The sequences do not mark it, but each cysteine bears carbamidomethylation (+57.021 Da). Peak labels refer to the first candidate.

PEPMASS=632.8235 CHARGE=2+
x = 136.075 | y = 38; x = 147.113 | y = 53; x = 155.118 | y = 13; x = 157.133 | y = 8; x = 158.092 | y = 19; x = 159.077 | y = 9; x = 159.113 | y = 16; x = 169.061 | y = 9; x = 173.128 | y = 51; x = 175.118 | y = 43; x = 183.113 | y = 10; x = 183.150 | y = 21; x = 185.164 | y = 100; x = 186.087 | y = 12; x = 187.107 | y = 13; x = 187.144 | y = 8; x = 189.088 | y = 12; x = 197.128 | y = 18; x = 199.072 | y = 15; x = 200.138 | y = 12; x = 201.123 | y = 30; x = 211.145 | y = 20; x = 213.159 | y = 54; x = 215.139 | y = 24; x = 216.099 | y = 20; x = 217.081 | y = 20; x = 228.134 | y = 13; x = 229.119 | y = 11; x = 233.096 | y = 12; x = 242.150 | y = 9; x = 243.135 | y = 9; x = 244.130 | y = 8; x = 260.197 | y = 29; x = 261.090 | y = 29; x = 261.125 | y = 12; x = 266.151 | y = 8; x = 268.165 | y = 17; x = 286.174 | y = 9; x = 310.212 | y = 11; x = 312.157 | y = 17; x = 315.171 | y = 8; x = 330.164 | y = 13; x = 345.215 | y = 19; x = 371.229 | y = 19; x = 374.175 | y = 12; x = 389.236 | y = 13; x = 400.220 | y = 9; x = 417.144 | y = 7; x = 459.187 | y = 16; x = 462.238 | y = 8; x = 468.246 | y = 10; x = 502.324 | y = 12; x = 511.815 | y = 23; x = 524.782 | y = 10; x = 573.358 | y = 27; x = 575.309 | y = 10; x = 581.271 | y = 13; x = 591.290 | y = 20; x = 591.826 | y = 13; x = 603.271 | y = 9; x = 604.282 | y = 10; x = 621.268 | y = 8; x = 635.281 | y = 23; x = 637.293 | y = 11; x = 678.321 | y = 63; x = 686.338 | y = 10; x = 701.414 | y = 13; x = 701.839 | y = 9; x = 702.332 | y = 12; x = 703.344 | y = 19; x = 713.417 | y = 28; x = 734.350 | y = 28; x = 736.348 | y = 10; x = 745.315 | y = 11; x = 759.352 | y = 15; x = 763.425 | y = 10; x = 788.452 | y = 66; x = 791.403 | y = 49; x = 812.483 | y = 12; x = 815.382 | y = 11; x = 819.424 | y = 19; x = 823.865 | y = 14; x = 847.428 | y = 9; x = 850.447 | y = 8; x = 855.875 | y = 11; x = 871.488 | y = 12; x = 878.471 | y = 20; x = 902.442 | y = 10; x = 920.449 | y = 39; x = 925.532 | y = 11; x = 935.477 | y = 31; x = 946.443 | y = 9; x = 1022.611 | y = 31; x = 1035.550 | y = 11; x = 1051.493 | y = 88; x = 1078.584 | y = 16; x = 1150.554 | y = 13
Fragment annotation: {"y1": 147.11, "a2": 189.09, "b2-H2O": 199.07, "b2": 217.08, "y2": 260.20, "b3-H2O": 312.16, "b3": 330.16, "y3-H2O": 371.23, "y3": 389.24, "internal-SQAI": 400.22, "b4-H2O": 459.19, "y8++": 468.25, "y4": 502.32, "y9++": 524.78, "y5": 573.36, "y6": 701.41, "b7-H2O": 745.32, "y7": 788.45, "y8-CH4SO": 871.49, "y8": 935.48}
Best hit: ESLM(+15.99)SQAIELK
Est. probability: 0.99
Monoisotopic mass: 1263.6381 Da; Intensity explained: 22%; Bonds covered: 9 of 10; From protein: Phospholipase A-2-activating protein (Plaa, G3HH63); Species: Cricetulus griseus; Measured neutral mass: 1263.632 Da

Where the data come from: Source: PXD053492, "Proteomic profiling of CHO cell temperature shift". Sample source (organism): Cricetulus griseus. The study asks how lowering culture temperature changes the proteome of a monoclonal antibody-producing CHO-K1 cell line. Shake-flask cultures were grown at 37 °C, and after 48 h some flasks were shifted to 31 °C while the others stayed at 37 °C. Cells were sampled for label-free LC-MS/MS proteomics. Recorded for this sample: strain: CHO-K1 (monoclonal antibody producing); material: cells; medium: SFM-II; treatment: temperature shift to 31 °C. Enzyme: trypsin. Mass spectrometer Orbitrap Eclipse, fragmentation HCD.